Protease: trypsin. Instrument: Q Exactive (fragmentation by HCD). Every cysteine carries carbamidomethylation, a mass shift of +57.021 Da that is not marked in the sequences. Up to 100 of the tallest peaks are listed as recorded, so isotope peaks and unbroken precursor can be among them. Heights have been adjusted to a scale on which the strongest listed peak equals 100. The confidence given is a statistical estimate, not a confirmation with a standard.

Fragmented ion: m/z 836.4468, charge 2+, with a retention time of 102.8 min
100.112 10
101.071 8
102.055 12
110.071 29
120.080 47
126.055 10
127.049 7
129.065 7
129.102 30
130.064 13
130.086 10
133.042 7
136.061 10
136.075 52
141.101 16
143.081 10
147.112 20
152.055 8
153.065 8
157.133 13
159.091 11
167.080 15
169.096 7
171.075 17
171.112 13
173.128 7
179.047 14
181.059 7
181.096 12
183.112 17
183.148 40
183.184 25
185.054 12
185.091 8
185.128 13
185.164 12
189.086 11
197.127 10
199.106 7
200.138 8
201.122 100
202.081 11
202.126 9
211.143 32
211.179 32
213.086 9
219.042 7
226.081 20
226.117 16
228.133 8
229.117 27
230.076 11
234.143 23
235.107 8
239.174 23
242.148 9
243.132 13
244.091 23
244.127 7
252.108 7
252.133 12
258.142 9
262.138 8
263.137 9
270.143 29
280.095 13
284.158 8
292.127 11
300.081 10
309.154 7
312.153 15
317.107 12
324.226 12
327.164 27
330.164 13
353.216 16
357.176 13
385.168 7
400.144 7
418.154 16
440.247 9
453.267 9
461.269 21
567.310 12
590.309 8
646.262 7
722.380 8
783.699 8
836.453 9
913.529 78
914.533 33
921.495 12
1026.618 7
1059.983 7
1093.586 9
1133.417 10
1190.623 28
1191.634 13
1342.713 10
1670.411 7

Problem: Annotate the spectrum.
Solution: 147.112 is y1 +K, 234.143 is y2 +S, 461.269 is y4 +NI, 590.309 is y5 +E, 913.529 is y8 +PLL, 1026.618 is y9 +L, 1342.713 is y12 +SND, 722.380 is y13++ +T, 229.117 is b2 +DL, 330.164 is b3 +T, 646.262 is b6 +SND, 129.102 is y1-H2O, 130.086 is y1-NH3, 312.153 is b3-H2O, 201.122 is a2, 317.107 is internal SND, 324.226 is internal LPL, 357.176 is internal LEN, 418.154 is internal TSND, 453.267 is internal PLLE, 567.310 is internal PLLEN, 102.055 is imm E, 202.126 is a2 isotope, 914.533 is y8 isotope

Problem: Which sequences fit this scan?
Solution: DLTSNDLPLLENISK (prob. 99%)

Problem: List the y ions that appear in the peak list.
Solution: y1, y2, y4, y5, y8, y9, y12 and y13.

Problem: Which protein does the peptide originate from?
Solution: m7GpppX diphosphatase (Bma-dcs-1, A0A4E9EZT7), residues 205 to 219.

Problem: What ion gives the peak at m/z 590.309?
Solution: m/z 590.309 is identified as y5, representing the last 5 residues (ENISK), charge 1+.